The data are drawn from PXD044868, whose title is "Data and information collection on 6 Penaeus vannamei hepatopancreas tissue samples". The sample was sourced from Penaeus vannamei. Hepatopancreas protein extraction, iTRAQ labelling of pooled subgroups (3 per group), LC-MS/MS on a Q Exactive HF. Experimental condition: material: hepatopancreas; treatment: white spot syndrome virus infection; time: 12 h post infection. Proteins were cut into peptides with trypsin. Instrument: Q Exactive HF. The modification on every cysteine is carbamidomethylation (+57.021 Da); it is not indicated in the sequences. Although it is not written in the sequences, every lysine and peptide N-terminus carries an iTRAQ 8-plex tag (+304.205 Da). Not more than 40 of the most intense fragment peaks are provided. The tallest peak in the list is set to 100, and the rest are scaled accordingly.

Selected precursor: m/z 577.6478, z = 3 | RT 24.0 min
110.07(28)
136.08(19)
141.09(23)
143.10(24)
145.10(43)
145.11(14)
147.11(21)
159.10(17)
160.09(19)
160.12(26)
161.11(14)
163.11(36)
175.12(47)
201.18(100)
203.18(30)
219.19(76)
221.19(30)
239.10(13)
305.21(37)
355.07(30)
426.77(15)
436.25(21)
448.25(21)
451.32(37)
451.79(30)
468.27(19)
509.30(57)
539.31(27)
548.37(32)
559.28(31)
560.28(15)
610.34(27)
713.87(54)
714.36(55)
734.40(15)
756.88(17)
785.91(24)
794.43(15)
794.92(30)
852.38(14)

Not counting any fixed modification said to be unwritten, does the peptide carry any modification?
The answer is no.

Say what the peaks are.
mz,ion
451.32,y_1
548.37,y_2
451.79,y_5^2
509.30,y_6^2
436.25,b_1
136.08,immonium Y

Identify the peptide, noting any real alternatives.
MYDDRPTPK (prob. 99%)

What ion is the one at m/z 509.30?
The peak at m/z 509.30 belongs to y_6^2, i.e. the last 6 residues (DRPTPK), charge 2+.

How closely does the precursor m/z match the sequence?
Against the calculated m/z of 577.6500, the error is -3.9 ppm.